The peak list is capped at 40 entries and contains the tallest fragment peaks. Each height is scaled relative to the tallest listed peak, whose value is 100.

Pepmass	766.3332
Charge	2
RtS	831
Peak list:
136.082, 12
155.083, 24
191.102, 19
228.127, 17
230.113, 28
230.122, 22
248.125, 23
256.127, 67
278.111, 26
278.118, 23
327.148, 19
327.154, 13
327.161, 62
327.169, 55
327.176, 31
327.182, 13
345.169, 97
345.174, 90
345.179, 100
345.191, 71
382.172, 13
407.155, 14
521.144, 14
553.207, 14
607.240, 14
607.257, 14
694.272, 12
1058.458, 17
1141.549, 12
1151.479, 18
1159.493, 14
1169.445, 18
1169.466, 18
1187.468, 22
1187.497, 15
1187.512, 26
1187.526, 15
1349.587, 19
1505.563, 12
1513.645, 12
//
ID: YNYEAESSSGVPGTA (0.90)
Precursor error: +2.9 ppm | Backbone bonds with an ion: 4 of 14 | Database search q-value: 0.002 | Taxon: Homo sapiens | Precursor neutral mass: 1530.652 Da | Order not fixed by the main ion series: Y1-N2, Y3-V11, T14-A15
What each peak is: 191.102 [y2] | 248.125 [y3] | 345.179 [y4] | 278.111 [b2] | 1187.497 [b11] | 230.113 [y3-H2O] | 327.169 [y4-H2O] | 553.207 [b4-NH3] | 1169.466 [b11-H2O] | 1159.493 [a11] | 256.127 [int. PGT] | 407.155 [int. NYE]

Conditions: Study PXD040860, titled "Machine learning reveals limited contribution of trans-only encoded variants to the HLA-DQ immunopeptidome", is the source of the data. The sample was obtained from Homo sapiens. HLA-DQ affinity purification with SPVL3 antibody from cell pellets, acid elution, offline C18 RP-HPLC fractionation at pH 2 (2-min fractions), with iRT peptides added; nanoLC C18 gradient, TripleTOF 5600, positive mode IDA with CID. Experimental condition: run type: fraction series; strain: IHW09052; material: HLA-homozygous B lymphoblastoid cells; medium: RPMI with 15% fetal bovine serum and sodium pyruvate; extract: HLA-DQ-bound peptides (SPVL3 antibody affinity eluate); fraction: RP-HPLC fraction 18. The samples were not digested with a protease. For these measurements the instrument was TripleTOF 5600.